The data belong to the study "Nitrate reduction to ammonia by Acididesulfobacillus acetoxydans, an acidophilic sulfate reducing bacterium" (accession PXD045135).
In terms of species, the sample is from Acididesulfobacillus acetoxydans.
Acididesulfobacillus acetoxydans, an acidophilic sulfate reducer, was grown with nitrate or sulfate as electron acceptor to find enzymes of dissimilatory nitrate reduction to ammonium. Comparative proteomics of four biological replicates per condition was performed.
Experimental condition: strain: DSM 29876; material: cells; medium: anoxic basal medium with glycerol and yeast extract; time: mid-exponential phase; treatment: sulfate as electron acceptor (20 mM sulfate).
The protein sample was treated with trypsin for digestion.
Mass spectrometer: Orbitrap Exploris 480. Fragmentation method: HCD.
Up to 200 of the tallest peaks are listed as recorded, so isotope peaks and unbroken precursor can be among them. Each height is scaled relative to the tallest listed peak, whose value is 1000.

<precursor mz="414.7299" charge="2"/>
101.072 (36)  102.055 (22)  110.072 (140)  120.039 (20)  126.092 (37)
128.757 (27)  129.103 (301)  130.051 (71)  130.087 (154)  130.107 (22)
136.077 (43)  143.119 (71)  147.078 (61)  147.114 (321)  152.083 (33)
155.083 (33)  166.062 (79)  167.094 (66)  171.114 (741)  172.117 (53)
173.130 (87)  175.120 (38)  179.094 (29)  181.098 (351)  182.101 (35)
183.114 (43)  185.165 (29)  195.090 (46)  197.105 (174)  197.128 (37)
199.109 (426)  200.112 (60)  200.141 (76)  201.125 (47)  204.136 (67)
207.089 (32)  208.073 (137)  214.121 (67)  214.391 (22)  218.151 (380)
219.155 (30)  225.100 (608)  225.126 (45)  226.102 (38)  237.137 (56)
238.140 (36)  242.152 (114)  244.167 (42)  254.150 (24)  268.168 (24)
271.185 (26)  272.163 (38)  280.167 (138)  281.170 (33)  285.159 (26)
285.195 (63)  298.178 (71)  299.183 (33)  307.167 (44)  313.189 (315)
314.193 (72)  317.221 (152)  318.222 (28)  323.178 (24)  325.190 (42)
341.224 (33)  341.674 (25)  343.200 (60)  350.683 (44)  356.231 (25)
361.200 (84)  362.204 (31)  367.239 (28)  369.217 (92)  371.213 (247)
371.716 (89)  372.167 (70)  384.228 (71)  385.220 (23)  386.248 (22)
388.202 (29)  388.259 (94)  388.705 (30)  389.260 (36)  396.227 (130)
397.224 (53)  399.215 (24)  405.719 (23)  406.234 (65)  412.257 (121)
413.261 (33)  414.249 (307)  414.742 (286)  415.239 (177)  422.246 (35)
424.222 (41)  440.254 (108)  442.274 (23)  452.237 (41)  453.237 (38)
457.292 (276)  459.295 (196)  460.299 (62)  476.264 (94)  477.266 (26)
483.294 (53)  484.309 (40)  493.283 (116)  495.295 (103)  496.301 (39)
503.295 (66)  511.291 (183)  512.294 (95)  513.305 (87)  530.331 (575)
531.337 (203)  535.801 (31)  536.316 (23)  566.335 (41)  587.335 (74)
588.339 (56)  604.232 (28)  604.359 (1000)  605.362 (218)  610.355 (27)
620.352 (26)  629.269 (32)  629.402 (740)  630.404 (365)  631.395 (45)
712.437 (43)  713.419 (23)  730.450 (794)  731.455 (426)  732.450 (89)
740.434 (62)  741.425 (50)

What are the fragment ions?
110.072 is imm. H; 129.103 is y1-H2O; 130.087 is y1-NH3; 130.107 is y1-H2O iso1; 147.114 is y1; 197.105 is a2; 207.089 is b2-H2O; 225.100 is b2; 226.102 is b2 iso1; 244.167 is y2; 341.674 is b6²⁺; 361.200 is internal FGR; 362.204 is internal FGR iso1; 371.213 is y6²⁺; 371.716 is y6²⁺ iso1; 372.167 is b3; 457.292 is y4; 587.335 is y5-NH3; 588.339 is y5-NH3 iso1; 604.359 is y5; 605.362 is y5 iso1; 741.425 is y6

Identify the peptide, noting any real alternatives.
- SHFGRPK (confidence 95%)

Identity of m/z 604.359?
What appears at m/z 604.359 is y5, namely the last 5 residues (FGRPK), charge 1+.

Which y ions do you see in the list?
y1, y2, y4, y5 and y6.